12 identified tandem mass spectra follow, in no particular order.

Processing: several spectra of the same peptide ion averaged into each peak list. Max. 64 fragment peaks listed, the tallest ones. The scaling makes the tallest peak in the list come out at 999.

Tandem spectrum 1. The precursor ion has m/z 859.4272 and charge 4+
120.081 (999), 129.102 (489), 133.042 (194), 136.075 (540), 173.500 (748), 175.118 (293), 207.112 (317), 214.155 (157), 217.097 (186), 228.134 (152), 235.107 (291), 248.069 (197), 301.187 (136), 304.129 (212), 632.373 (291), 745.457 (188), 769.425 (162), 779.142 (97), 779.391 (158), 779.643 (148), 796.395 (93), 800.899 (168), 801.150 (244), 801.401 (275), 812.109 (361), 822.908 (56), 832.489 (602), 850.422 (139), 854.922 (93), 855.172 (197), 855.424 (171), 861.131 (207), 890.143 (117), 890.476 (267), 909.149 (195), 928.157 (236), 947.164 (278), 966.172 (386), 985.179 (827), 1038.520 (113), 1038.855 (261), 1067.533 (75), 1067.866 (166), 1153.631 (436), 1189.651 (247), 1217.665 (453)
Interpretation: FSSC[Carbamidomethyl]GGGGGSFGAGGGFGSRSLVNLGGSKSISISVAR
Confidence: very likely
Chemical formula: C145H232N46O49S | Protein's organism: Homo sapiens
Interpreted peaks:
mz,ion
175.118,y1
632.373,y6
745.457,y7
832.489,y8
1153.631,y24^2
769.425,y24^3
1217.665,y26^2
812.109,y26^3
861.131,y27^3
890.143,y28^3
909.149,y29^3
928.157,y30^3
947.164,y31^3
966.172,y32^3
985.179,y33^3
1038.520,y34^3
779.142,y34^4
1067.533,y35^3
800.899,y35^4
235.107,b2
217.097,b2-H2O
304.129,b3-H2O
207.112,a2
854.922,parent-H2O^4
855.172,parent-NH3^4
228.134,internal-NL
248.069,internal-SC[Carbamidomethyl]
120.081,imm(F)
133.042,imm(C(cam))
779.391,y34^4+i
779.643,y34^4+2i
801.150,y35^4+i
801.401,y35^4+2i
855.424,parent-NH3^4+i
890.476,y28^3+i
1038.855,y34^3+i
1067.866,y35^3+i

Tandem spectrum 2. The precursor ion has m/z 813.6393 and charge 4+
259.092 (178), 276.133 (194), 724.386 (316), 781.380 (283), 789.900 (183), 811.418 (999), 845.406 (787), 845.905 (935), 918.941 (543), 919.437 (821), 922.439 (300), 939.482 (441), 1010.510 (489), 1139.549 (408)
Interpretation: C[Carbamidomethyl]IDVHLKENAAYFQFFEEAQSTEAYLK
Confidence: very likely
Chemical formula: C148H215N35O46S | Protein's organism: Homo sapiens
Interpreted peaks:
mz,ion
724.386,y6
811.418,y7
939.482,y8
1010.510,y9
1139.549,y10
845.905,y14^2
919.437,y15^2
781.380,b13^2
845.406,b14^2
918.941,b15^2
922.439,y8-NH3
259.092,internal-EE
276.133,internal-FQ

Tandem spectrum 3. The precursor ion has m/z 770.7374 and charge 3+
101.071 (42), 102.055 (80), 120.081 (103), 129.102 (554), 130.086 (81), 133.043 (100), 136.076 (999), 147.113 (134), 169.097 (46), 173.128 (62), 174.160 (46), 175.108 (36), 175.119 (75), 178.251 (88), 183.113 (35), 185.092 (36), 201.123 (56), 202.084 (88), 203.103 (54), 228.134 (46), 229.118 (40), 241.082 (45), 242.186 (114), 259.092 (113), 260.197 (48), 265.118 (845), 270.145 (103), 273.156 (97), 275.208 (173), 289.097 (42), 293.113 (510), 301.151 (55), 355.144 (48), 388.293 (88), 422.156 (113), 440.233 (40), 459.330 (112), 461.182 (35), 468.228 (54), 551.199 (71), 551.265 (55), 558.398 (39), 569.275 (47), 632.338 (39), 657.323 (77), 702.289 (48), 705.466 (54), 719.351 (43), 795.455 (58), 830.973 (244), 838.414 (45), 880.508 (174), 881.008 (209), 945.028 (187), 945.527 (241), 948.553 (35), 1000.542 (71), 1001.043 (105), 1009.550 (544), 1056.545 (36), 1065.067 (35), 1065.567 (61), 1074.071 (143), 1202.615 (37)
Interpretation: YEEEVALRATAENEFVALKK
Confidence: near certain
Chemical formula: C103H164N26O34
Interpreted peaks:
mz,ion
147.113,y1
275.208,y2
388.293,y3
459.330,y4
558.398,y5
705.466,y6
948.553,y8
795.455,y14^2
830.973,y15^2
880.508,y16^2
945.028,y17^2
1009.550,y18^2
1074.071,y19^2
293.113,b2
422.156,b3
551.199,b4
129.102,y1-H2O
130.086,y1-NH3
1000.542,y18-H2O^2
1001.043,y18-NH3^2
1065.067,y19-H2O^2
1065.567,y19-NH3^2
265.118,a2
201.123,internal-EV-CO
229.118,internal-EV
241.082,internal-EE-H2O
242.186,internal-LK
259.092,internal-EE
102.055,imm(E)
120.081,imm(F)
136.076,imm(Y)
881.008,y16^2+i
945.527,y17^2+i

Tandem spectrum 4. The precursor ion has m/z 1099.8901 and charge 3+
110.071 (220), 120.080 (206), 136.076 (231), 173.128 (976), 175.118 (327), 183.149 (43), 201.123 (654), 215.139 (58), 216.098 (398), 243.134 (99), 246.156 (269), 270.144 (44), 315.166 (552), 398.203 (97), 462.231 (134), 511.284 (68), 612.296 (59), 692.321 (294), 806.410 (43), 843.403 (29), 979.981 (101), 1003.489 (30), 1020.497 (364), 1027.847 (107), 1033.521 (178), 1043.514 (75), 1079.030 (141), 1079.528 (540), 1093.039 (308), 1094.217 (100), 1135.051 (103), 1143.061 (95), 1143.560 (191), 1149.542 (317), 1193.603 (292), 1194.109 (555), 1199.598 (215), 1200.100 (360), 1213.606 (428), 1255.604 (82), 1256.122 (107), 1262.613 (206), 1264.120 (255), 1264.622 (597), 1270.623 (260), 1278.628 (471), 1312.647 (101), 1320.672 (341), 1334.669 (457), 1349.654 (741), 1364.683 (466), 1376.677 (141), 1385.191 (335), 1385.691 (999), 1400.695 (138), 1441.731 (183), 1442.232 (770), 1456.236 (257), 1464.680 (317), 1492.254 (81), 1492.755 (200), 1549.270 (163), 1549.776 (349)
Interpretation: TVNTLEIELQAQHSLRDSLENTLTESEAR
Confidence: near certain
Chemical formula: C137H229N41O53 | Protein's organism: Homo sapiens
Interpreted peaks:
mz,ion
175.118,y1
246.156,y2
462.231,y4
692.321,y6
1020.497,y9
1149.542,y10
1262.613,y11
1349.654,y12
1464.680,y13
1043.514,y18^2
1079.030,y19^2
1143.061,y20^2
1199.598,y21^2
1264.120,y22^2
1320.672,y23^2
1385.191,y24^2
1441.731,y25^2
1492.254,y26^2
1549.270,y27^2
201.123,b2
315.166,b3
1255.604,y22-NH3^2
1376.677,y24-NH3^2
398.203,b4-H2O
511.284,b5-H2O
173.128,a2
1094.217,parent-NH3^3
215.139,internal-TL
216.098,internal-NT
243.134,internal-LE
110.071,imm(H)
1143.560,y20^2+i
1200.100,y21^2+i
1256.122,y22-NH3^2+i
1264.622,y22^2+i
1385.691,y24^2+i
1492.755,y26^2+i
1549.776,y27^2+i

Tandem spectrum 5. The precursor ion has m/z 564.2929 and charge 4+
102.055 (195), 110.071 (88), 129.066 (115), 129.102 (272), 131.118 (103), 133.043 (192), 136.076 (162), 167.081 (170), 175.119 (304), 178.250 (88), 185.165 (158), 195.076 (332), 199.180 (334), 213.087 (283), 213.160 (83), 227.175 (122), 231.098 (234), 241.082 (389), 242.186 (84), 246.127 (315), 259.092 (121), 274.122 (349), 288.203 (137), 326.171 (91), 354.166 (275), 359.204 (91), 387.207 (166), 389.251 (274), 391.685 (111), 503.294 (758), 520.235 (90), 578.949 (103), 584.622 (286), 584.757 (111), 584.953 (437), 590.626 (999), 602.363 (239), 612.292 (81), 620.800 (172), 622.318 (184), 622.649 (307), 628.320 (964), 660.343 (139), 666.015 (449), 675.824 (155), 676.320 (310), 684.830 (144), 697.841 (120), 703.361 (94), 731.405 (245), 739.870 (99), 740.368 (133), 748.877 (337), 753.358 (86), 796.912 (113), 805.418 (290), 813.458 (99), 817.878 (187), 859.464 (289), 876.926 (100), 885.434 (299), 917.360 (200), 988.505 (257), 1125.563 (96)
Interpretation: EELIC[Carbamidomethyl]LKKNHEEEVNTLR
Confidence: near certain
Chemical formula: C95H160N28O33S | Protein's organism: Homo sapiens
Interpreted peaks:
mz,ion
175.119,y1
288.203,y2
389.251,y3
503.294,y4
602.363,y5
731.405,y6
620.800,y10^2
684.830,y11^2
748.877,y12^2
805.418,y13^2
885.434,y14^2
590.626,y14^3
628.320,y15^3
666.015,y16^3
259.092,b2
697.841,b11^2
584.622,b14^3
622.649,b15^3
612.292,y10-NH3^2
675.824,y11-H2O^2
676.320,y11-NH3^2
739.870,y12-H2O^2
796.912,y13-NH3^2
876.926,y14-NH3^2
241.082,b2-H2O
354.166,b3-H2O
740.368,b6-H2O
753.358,b12-H2O^2
817.878,b13-H2O^2
102.055,a1
231.098,a2
199.180,internal-LI-CO
227.175,internal-LI
242.186,internal-LK
246.127,internal-IC[Carbamidomethyl]-CO
274.122,internal-IC[Carbamidomethyl]
387.207,internal-LIC[Carbamidomethyl]
110.071,imm(H)
133.043,imm(C(cam))
584.953,b14^3+i

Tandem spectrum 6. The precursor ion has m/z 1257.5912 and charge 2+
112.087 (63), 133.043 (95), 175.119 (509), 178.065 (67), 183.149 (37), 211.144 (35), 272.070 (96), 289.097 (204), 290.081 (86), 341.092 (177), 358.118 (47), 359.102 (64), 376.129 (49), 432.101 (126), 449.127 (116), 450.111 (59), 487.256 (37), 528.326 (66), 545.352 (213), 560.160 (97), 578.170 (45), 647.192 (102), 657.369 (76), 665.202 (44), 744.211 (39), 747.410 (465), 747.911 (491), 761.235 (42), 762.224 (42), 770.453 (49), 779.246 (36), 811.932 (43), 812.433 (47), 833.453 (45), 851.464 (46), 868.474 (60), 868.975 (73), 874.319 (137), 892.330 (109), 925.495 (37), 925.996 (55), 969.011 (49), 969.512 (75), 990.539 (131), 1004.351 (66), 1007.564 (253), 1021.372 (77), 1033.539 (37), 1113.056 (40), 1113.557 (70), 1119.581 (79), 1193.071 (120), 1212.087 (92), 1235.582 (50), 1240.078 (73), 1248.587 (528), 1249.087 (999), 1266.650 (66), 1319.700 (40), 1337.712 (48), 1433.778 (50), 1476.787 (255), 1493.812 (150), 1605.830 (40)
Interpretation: EC[Carbamidomethyl]C[Carbamidomethyl]QSNLEPLFEGYIETLRR
Confidence: near certain
Chemical formula: C107H168N30O36S2
Interpreted peaks:
mz,ion
175.119,y1
545.352,y4
1007.564,y8
1493.812,y12
747.410,y12^2
811.932,y13^2
868.474,y14^2
925.495,y15^2
969.011,y16^2
1113.056,y18^2
1193.071,y19^2
290.081,b2
450.111,b3
578.170,b4
665.202,b5
779.246,b6
892.330,b7
1021.372,b8
528.326,y4-NH3
657.369,y5-NH3
770.453,y6-NH3
990.539,y8-NH3
1119.581,y9-NH3
1266.650,y10-NH3
1476.787,y12-NH3
1605.830,y13-NH3
272.070,b2-H2O
432.101,b3-H2O
560.160,b4-H2O
647.192,b5-H2O
761.235,b6-H2O
762.224,b6-NH3
874.319,b7-H2O
1004.351,b8-NH3
1248.587,parent-H2O^2
1249.087,parent-NH3^2
183.149,internal-PL-CO
211.144,internal-PL
289.097,internal-C[Carbamidomethyl]Q
358.118,internal-C[Carbamidomethyl]QS-H2O
376.129,internal-C[Carbamidomethyl]QS
449.127,internal-C[Carbamidomethyl]C[Carbamidomethyl]Q
487.256,internal-EPLF
112.087,imm(R-NH3)
133.043,imm(C(cam))
747.911,y12^2+i
812.433,y13^2+i
868.975,y14^2+i
925.996,y15^2+i
969.512,y16^2+i
1113.557,y18^2+i

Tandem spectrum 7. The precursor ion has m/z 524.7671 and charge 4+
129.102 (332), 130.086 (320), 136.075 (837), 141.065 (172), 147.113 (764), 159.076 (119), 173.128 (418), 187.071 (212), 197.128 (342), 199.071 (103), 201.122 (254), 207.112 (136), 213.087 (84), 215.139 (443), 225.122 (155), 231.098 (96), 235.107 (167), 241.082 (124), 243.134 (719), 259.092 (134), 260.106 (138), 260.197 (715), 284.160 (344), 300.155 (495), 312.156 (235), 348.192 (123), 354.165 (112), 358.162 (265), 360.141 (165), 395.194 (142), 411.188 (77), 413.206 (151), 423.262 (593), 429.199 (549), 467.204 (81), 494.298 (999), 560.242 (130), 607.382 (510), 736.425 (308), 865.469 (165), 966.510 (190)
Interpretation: ADLEMQIESLTEELAYLK
Confidence: near certain
Chemical formula: C92H150N20O33S | Protein's organism: Homo sapiens
Interpreted peaks:
mz,ion
147.113,y1
260.197,y2
423.262,y3
494.298,y4
607.382,y5
736.425,y6
865.469,y7
966.510,y8
187.071,b2
300.155,b3
429.199,b4
560.242,b5
129.102,y1-H2O
130.086,y1-NH3
411.188,b4-H2O
159.076,a2
173.128,internal-SL-CO
197.128,internal-LT-H2O
201.122,internal-SL
207.112,internal-AY-CO
213.087,internal-TE-H2O
215.139,internal-LT
225.122,internal-LE-H2O
231.098,internal-TE
235.107,internal-AY
241.082,internal-EE-H2O
243.134,internal-LE
259.092,internal-EE
260.106,internal-MQ
348.192,internal-LAY
358.162,internal-DLE
360.141,internal-TEE
136.075,imm(Y)

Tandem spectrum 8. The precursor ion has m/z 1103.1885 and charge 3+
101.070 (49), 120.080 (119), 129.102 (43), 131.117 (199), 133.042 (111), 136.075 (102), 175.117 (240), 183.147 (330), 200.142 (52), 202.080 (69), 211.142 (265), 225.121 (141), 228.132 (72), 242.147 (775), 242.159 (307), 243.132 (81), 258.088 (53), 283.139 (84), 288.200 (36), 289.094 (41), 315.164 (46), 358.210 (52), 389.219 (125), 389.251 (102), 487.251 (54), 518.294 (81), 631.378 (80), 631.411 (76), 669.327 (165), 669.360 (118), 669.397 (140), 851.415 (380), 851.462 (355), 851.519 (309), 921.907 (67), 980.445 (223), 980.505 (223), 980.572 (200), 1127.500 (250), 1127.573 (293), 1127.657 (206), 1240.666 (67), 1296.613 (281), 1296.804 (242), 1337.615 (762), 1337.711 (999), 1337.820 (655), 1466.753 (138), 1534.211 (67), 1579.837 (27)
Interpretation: LQFYQNREC[Carbamidomethyl]C[Carbamidomethyl]QSNLEPLFEGYIETLR
Confidence: near certain
Chemical formula: C145H219N39O46S2
Interpreted peaks:
mz,ion
175.117,y1
288.200,y2
389.251,y3
518.294,y4
631.378,y5
851.462,y7
980.505,y8
1127.573,y9
1240.666,y10
1337.711,y11
669.360,y11^2
1466.753,y12
1579.837,y13
242.147,b2
389.219,b3
225.121,b2-NH3
183.147,internal-PL-CO
200.142,internal-NL-CO
202.080,internal-SN
211.142,internal-PL
228.132,internal-NL
243.132,internal-LE
289.094,internal-C[Carbamidomethyl]Q
315.164,internal-SNL
358.210,internal-PLF
487.251,internal-EPLF
101.070,imm(Q)
120.080,imm(F)
133.042,imm(C(cam))
136.075,imm(Y)

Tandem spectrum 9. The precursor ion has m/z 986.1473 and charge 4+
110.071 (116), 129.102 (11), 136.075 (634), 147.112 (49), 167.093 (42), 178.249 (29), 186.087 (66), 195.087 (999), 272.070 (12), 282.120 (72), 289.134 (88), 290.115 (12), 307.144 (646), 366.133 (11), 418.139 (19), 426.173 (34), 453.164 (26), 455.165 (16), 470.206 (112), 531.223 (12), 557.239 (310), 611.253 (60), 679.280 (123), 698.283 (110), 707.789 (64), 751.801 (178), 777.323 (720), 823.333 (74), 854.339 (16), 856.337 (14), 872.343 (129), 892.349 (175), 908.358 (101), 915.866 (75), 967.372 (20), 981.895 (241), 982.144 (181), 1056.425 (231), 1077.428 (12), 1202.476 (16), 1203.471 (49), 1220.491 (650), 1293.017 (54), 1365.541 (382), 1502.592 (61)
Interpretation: HGSGSGQSSSYGQHGSGSGQSSGYSQHGSGSGQDGYSYC[Carbamidomethyl]K
Confidence: near certain
Chemical formula: C157H225N53O66S | Protein's organism: Homo sapiens
Interpreted peaks:
mz,ion
147.112,y1
307.144,y2
470.206,y3
557.239,y4
777.323,y6
892.349,y7
1077.428,y9
1365.541,y13
1502.592,y14
751.801,y14^2
1056.425,y20^2
1293.017,y26^2
195.087,b2
282.120,b3
426.173,b5
611.253,b7
698.283,b8
872.343,b10
1220.491,b13
679.280,b14^2
707.789,b15^2
823.333,b18^2
915.866,b20^2
129.102,y1-H2O
289.134,y2-H2O
290.115,y2-NH3
854.339,b10-H2O
1202.476,b13-H2O
1203.471,b13-NH3
167.093,a2
981.895,parent-NH3^4
186.087,internal-GQ
110.071,imm(H)
136.075,imm(Y)
982.144,parent-NH3^4+i

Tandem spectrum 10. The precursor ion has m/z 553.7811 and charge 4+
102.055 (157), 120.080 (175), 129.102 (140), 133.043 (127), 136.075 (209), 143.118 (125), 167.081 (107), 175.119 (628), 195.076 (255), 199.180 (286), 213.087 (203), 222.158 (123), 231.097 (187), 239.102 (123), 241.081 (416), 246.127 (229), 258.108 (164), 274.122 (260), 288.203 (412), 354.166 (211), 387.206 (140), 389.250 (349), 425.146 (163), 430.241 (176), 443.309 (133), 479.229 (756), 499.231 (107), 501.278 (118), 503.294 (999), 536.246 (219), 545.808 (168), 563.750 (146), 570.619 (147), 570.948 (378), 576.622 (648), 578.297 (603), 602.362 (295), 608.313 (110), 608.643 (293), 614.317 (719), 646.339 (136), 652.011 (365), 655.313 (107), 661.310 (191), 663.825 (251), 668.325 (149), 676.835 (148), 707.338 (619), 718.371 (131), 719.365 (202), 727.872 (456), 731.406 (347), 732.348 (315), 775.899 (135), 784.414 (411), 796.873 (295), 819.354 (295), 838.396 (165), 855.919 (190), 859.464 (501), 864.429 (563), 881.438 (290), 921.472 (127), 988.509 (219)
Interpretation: EELLC[Carbamidomethyl]LKSNHEQEVNTLR
Confidence: near certain
Chemical formula: C92H154N28O33S | Protein's organism: Homo sapiens
Interpreted peaks:
mz,ion
175.119,y1
288.203,y2
389.250,y3
503.294,y4
602.362,y5
731.406,y6
859.464,y7
988.509,y8
663.825,y11^2
727.872,y12^2
784.414,y13^2
864.429,y14^2
576.622,y14^3
614.317,y15^3
652.011,y16^3
655.313,y11-NH3^2
719.365,y12-NH3^2
775.899,y13-NH3^2
855.919,y14-NH3^2
241.081,b2-H2O
354.166,b3-H2O
668.325,b11-H2O^2
732.348,b12-H2O^2
796.873,b13-H2O^2
102.055,a1
231.097,a2
246.127,internal-LC[Carbamidomethyl]-CO
258.108,internal-EQ
274.122,internal-LC[Carbamidomethyl]
387.206,internal-LLC[Carbamidomethyl]
133.043,imm(C(cam))

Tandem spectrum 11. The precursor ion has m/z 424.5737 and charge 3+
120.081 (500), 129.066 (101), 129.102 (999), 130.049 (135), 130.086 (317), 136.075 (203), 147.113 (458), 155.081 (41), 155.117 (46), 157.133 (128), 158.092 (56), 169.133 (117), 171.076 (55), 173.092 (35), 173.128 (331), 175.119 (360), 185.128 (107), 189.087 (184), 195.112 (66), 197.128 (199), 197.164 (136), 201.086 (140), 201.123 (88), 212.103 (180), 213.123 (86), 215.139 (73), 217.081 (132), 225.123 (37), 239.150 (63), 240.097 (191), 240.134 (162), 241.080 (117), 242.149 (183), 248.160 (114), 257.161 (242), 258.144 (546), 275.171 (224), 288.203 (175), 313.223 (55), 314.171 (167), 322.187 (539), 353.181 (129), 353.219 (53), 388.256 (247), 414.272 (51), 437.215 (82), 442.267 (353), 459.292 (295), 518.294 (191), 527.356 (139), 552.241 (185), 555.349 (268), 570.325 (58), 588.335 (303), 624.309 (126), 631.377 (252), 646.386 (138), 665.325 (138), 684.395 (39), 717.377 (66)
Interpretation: RRLEEEALQK
Confidence: near certain
Chemical formula: C53H94N18O18 | Protein's organism: Homo sapiens
Interpreted peaks:
mz,ion
147.113,y1
275.171,y2
388.256,y3
459.292,y4
588.335,y5
717.377,y6
129.102,y1-H2O
130.086,y1-NH3
257.161,y2-H2O
258.144,y2-NH3
442.267,y4-NH3
570.325,y5-H2O
314.171,internal-EAL

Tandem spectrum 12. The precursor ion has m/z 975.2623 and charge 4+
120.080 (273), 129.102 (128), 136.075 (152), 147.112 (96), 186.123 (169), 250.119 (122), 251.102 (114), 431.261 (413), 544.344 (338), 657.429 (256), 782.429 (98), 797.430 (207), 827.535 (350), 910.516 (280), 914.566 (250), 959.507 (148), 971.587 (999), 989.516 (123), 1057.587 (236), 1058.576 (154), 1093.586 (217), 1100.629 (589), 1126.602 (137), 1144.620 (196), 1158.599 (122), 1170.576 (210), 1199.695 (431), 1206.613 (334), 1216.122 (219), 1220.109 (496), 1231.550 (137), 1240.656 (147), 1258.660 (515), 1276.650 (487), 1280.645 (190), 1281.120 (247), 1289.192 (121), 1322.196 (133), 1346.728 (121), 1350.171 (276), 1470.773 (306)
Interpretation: KPVNVQMLFSNPLDEPVRDC[Carbamidomethyl]VLM[Oxidation]VEGSGLLLGNLK
Confidence: near certain
Chemical formula: C171H285N45O52S3 | Protein's organism: Homo sapiens
Interpreted peaks:
mz,ion
147.112,y1
431.261,y4
544.344,y5
657.429,y6
827.535,y8
914.566,y9
971.587,y10
1100.629,y11
1199.695,y12
1346.728,y13
1093.586,y20^2
797.430,b7
910.516,b8
1057.587,b9
1144.620,b10
1258.660,b11
1170.576,b20^2
1220.109,b21^2
1276.650,b22^2
1350.171,b23^2
129.102,y1-H2O
1206.613,y22-H2O^2
1126.602,b10-H2O
1240.656,b11-H2O
120.080,imm(F)
1058.576,b9+i

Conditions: Source organism: Homo sapiens. Fragment ions were generated by HCD.